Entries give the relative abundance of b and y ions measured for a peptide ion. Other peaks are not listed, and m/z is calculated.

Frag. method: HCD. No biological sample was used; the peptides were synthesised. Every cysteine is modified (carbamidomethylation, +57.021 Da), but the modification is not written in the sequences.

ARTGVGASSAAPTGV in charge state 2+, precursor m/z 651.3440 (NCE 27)
#1 175.108 (rel. 4) y2
#2 228.146 (rel. 1) b2
#3 276.155 (rel. 4) y3
#4 373.208 (rel. 93) y4
#5 429.725 (rel. 4) b10^2
#6 444.245 (rel. 12) y5
#7 465.244 (rel. 6) b11^2
#8 485.283 (rel. 4) b5
#9 513.770 (rel. 5) b12^2
#10 542.305 (rel. 1) b6
#11 564.294 (rel. 4) b13^2
#12 592.805 (rel. 5) b14^2
#13 613.342 (rel. 4) b7
#14 700.374 (rel. 2) b8
#15 787.406 (rel. 3) b9
#16 817.405 (rel. 1) y10
#17 858.443 (rel. 14) b10
#18 929.480 (rel. 100) b11
#19 1127.580 (rel. 3) b13
#20 1184.602 (rel. 1) b14

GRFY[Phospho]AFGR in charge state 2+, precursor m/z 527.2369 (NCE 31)
#1 175.119 (rel. 64) y1
#2 214.130 (rel. 36) b2
#3 232.140 (rel. 31) y2
#4 361.198 (rel. 8) b3
#5 379.209 (rel. 21) y3
#6 420.676 (rel. 36) y6^2
#7 450.246 (rel. 32) y4
#8 498.726 (rel. 19) y7^2
#9 604.228 (rel. 12) b4
#10 675.265 (rel. 36) b5
#11 693.276 (rel. 42) y5
#12 822.333 (rel. 54) b6
#13 840.344 (rel. 100) y6
#14 879.355 (rel. 39) b7

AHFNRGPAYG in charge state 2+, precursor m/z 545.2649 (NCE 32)
#1 209.103 (rel. 58) b2
#2 239.103 (rel. 8) y2
#3 342.172 (rel. 5) b6^2
#4 356.172 (rel. 7) b3
#5 390.699 (rel. 10) b7^2
#6 407.193 (rel. 2) y4
#7 426.217 (rel. 22) b8^2
#8 507.749 (rel. 6) b9^2
#9 509.746 (rel. 42) y9^2
#10 620.315 (rel. 3) y6
#11 626.316 (rel. 3) b5
#12 683.337 (rel. 4) b6
#13 734.358 (rel. 23) y7
#14 851.427 (rel. 12) b8
#15 881.426 (rel. 100) y8
#16 1018.485 (rel. 2) y9

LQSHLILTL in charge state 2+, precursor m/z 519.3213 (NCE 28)
#1 132.102 (rel. 44) y1
#2 233.150 (rel. 100) y2
#3 242.150 (rel. 11) b2
#4 290.166 (rel. 2) b5^2
#5 346.234 (rel. 6) y3
#6 346.708 (rel. 7) b6^2
#7 403.250 (rel. 6) b7^2
#8 453.774 (rel. 17) b8^2
#9 466.241 (rel. 10) b4
#10 579.325 (rel. 38) b5
#11 692.409 (rel. 73) b6
#12 796.493 (rel. 6) y7
#13 805.493 (rel. 64) b7
#14 906.541 (rel. 20) b8
#15 924.551 (rel. 2) y8

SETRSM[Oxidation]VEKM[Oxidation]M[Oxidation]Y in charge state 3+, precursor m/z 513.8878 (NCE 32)
#1 182.081 (rel. 16) y1
#2 217.082 (rel. 62) b2
#3 237.619 (rel. 2) b4^2
#4 329.117 (rel. 15) y2
#5 354.653 (rel. 7) b6^2
#6 468.708 (rel. 2) b8^2
#7 474.231 (rel. 9) b4
#8 476.152 (rel. 18) y3
#9 561.263 (rel. 9) b5
#10 604.247 (rel. 20) y4
#11 606.273 (rel. 7) b10^2
#12 611.767 (rel. 7) y9^2
#13 662.291 (rel. 100) y10^2
#14 679.791 (rel. 5) b11^2
#15 708.298 (rel. 27) b6
#16 726.812 (rel. 15) y11^2
#17 733.290 (rel. 16) y5
#18 807.367 (rel. 7) b7
#19 832.358 (rel. 11) y6
#20 936.409 (rel. 7) b8
#21 1064.504 (rel. 7) b9

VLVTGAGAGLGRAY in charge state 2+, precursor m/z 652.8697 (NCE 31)
#1 182.081 (rel. 3) y1
#2 213.160 (rel. 100) b2
#3 253.118 (rel. 2) y2
#4 312.228 (rel. 15) b3
#5 409.219 (rel. 3) y3
#6 413.276 (rel. 6) b4
#7 466.241 (rel. 15) y4
#8 470.297 (rel. 2) b5
#9 497.259 (rel. 5) y11^2
#10 541.334 (rel. 2) b6
#11 546.793 (rel. 3) y12^2
#12 579.325 (rel. 6) y5
#13 598.356 (rel. 2) b7
#14 636.346 (rel. 31) y6
#15 669.393 (rel. 1) b8
#16 707.383 (rel. 12) y7
#17 764.405 (rel. 48) y8
#18 835.442 (rel. 19) y9
#19 892.464 (rel. 52) y10
#20 993.511 (rel. 75) y11
#21 1092.580 (rel. 33) y12
#22 1205.664 (rel. 3) y13

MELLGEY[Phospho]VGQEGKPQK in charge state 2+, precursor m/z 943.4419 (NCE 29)
#1 147.113 (rel. 7) y1
#2 261.090 (rel. 65) b2
#3 372.224 (rel. 59) y3
#4 374.174 (rel. 88) b3
#5 500.319 (rel. 7) y4
#6 557.341 (rel. 10) y5
#7 686.383 (rel. 7) y6
#8 700.316 (rel. 37) y12^2
#9 756.858 (rel. 43) y13^2
#10 813.400 (rel. 49) y14^2
#11 871.463 (rel. 42) y8
#12 916.352 (rel. 10) b7
#13 970.532 (rel. 37) y9
#14 1213.561 (rel. 33) y10
#15 1329.543 (rel. 8) b11
#16 1342.604 (rel. 6) y11
#17 1399.625 (rel. 100) y12
#18 1512.709 (rel. 10) y13

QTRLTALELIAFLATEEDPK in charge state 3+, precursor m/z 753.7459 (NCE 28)
#1 147.113 (rel. 9) y1
#2 244.166 (rel. 79) y2
#3 359.193 (rel. 13) y3
#4 386.215 (rel. 10) b3
#5 392.737 (rel. 5) b7^2
#6 457.259 (rel. 66) b8^2
#7 488.235 (rel. 11) y4
#8 513.801 (rel. 100) b9^2
#9 525.261 (rel. 4) y9^2
#10 570.343 (rel. 74) b10^2
#11 605.861 (rel. 90) b11^2
#12 617.278 (rel. 18) y5
#13 671.383 (rel. 9) b6
#14 679.396 (rel. 26) b12^2
#15 718.325 (rel. 49) y6
#16 735.938 (rel. 10) b13^2
#17 784.468 (rel. 9) b7
#18 789.362 (rel. 88) y7
#19 902.447 (rel. 44) y8
#20 913.510 (rel. 55) b8
#21 1008.536 (rel. 5) b18^2
#22 1026.594 (rel. 65) b9
#23 1049.515 (rel. 57) y9
#24 1120.552 (rel. 49) y10
#25 1139.678 (rel. 14) b10
#26 1210.715 (rel. 18) b11
#27 1233.636 (rel. 9) y11
#28 1357.784 (rel. 6) b12

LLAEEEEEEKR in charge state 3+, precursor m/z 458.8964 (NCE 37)
#1 175.119 (rel. 100) y1
#2 227.175 (rel. 27) b2
#3 303.214 (rel. 71) y2
#4 432.257 (rel. 41) y3
#5 561.299 (rel. 47) y4
#6 574.757 (rel. 7) y9^2
#7 690.342 (rel. 67) y5
#8 819.384 (rel. 61) y6
#9 948.427 (rel. 80) y7
#10 1077.469 (rel. 20) y8

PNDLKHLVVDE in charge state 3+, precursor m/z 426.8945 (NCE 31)
#1 148.060 (rel. 85) y1
#2 212.103 (rel. 20) b2
#3 263.087 (rel. 45) y2
#4 327.130 (rel. 30) b3
#5 353.188 (rel. 11) b6^2
#6 362.156 (rel. 2) y3
#7 409.730 (rel. 68) b7^2
#8 440.214 (rel. 10) b4
#9 459.264 (rel. 100) b8^2
#10 508.798 (rel. 17) b9^2
#11 566.311 (rel. 28) b10^2
#12 568.309 (rel. 4) b5
#13 705.368 (rel. 5) b6
#14 818.452 (rel. 10) b7
#15 917.520 (rel. 5) b8

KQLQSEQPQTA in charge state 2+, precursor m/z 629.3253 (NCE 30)
#1 191.103 (rel. 35) y2
#2 257.161 (rel. 4) b2
#3 370.245 (rel. 7) b3
#4 416.214 (rel. 53) y4
#5 470.248 (rel. 8) b8^2
#6 498.303 (rel. 14) b4
#7 534.278 (rel. 7) b9^2
#8 584.801 (rel. 13) b10^2
#9 714.378 (rel. 18) b6
#10 842.437 (rel. 100) b7
#11 939.489 (rel. 5) b8
#12 1067.548 (rel. 23) b9

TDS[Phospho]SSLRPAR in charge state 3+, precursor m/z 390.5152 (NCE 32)
#1 172.108 (rel. 3) y3^2
#2 175.119 (rel. 100) y1
#3 217.082 (rel. 18) b2
#4 246.156 (rel. 4) y2
#5 250.159 (rel. 11) y4^2
#6 306.701 (rel. 17) y5^2
#7 343.209 (rel. 83) y3
#8 350.217 (rel. 44) y6^2
#9 393.733 (rel. 79) y7^2